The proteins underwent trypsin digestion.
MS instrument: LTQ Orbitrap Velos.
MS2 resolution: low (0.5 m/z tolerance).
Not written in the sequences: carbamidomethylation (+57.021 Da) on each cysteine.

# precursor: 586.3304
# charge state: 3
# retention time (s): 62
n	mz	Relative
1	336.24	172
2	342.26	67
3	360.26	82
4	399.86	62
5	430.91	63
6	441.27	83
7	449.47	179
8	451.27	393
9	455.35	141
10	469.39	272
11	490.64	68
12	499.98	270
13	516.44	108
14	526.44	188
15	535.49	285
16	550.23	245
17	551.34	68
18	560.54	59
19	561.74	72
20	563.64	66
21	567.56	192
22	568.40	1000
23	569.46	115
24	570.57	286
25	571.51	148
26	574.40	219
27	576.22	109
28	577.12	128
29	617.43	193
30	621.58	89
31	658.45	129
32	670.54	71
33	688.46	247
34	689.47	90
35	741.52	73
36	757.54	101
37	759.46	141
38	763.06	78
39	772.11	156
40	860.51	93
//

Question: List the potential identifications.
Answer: LTGRPICVTAATDILR (prob. 0.90)

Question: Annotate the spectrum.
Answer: b10++ 535.49, b9++ 499.98, y6 688.46, y5 617.43, b10-H2O++ 526.44, b8++ 449.47, y14++ 772.11, y7 759.46, y4 516.44, y8 860.51, y6 iso1 689.47, b12++ 621.58, y14-H2O++ 763.06, y7-H2O 741.52, y8++ 430.91, b7++ 399.86, y10++ 560.54

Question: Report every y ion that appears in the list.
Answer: y4, y5, y6, y7, y8, y10 and y14.

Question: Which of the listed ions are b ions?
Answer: b7, b8, b9, b10 and b12.

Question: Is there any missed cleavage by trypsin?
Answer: None.

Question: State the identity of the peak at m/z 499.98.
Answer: The peak at m/z 499.98 is the ion b9++, which here means the first 9 residues (LTGRPICVT), charge 2+.